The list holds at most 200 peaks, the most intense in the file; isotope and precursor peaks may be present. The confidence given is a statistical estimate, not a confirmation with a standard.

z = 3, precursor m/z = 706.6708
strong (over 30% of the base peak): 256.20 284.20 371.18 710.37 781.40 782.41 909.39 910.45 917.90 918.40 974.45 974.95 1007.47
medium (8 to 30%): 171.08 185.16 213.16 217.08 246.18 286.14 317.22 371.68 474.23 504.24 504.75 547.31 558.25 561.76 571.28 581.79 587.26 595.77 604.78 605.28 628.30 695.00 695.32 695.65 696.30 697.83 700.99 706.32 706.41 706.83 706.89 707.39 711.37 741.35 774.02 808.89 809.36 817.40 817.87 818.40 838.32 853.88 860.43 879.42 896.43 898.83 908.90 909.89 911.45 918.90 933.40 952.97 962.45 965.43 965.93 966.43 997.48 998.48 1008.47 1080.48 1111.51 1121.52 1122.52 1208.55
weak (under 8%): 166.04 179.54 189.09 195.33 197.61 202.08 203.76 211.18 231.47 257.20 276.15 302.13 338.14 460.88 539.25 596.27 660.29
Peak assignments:
ion	m/z
y2 +VK	246.18
y3 +A	317.22
y5 +TE	547.31
y6 +Y	710.37
y7 +A	781.40
y8 +E	910.45
y9 +S	997.48
y10 +N	1111.51
y14++	817.87
y16++ +EA	917.90
y17++ +L	974.45
b2 +[+57.0215]-LL	284.20
b7	879.42
b8 +Q	1007.47
b8++	504.24
b9 +N	1121.52
b10 +S	1208.55
b10++	604.78
y16-H2O++	908.90
y16-NH3++	909.39
y17-H2O++	965.43
y17-NH3++	965.93
b10-H2O++	595.77
b11-H2O++	660.29
b12-NH3++	696.30
a2	256.20
precursor-NH3+++	700.99
SE-CO internal	189.09
NS internal	202.08
SE internal	217.08
TEA internal	302.13
EAH internal	338.14
a2 M+1	257.20
b8++ M+1	504.75
b10-H2O++ M+1	596.27
b10++ M+1	605.28
y6 M+1	711.37
y7 M+1	782.41
y16-NH3++ M+1	909.89
y8 M+1	911.45
y16++ M+1	918.40
y16++ M+2	918.90
y17-NH3++ M+1	966.43
y17++ M+1	974.95
y9 M+1	998.48
b8 M+1	1008.47
b9 M+1	1122.52
First choice: [+57.0215]-LLEAHEEQNSEAYTEAVK - 55%

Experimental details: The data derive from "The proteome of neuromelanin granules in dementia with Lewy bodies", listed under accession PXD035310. Sample from Homo sapiens. Exploratory study of the proteome of neuromelanin granules and the surrounding substantia nigra tissue, isolated by laser microdissection from post-mortem brains of dementia with Lewy bodies cases and healthy controls. Global label-free data-dependent proteomics was validated by targeted parallel reaction monitoring. The digest was prepared with trypsin. MS/MS on Orbitrap Fusion Lumos, fragmentation by HCD.